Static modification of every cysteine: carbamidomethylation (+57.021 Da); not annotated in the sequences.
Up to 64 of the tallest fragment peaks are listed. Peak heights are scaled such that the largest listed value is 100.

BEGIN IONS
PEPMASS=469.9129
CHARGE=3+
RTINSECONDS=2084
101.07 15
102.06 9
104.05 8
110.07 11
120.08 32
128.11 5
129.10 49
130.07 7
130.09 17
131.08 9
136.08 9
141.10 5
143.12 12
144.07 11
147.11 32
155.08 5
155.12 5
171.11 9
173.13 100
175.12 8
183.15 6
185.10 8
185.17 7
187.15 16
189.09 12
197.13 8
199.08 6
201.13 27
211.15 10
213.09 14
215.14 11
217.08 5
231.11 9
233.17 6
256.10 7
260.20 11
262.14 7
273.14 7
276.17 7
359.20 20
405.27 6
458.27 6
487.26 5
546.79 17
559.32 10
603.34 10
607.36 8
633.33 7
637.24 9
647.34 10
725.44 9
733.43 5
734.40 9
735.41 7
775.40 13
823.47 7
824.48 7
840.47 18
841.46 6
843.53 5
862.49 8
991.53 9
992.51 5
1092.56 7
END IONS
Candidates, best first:
- DTGVFLQYTHAR, 0.40
Marked peaks:
- immonium F, 120.08
- immonium Q, 101.07
- y6, 775.40
- a2, 189.09
- immonium H, 110.07
- y5, 647.34
- immonium Y, 136.08
- y1, 175.12
- b6, 633.33
- b2, 217.08

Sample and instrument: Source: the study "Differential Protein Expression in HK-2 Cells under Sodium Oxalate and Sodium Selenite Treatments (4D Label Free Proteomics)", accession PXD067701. The sample analysed here came from Homo sapiens. Recorded for this sample: strain: HK-2; material: cells. The proteins were cleaved with trypsin. Setup: Q Exactive, HCD.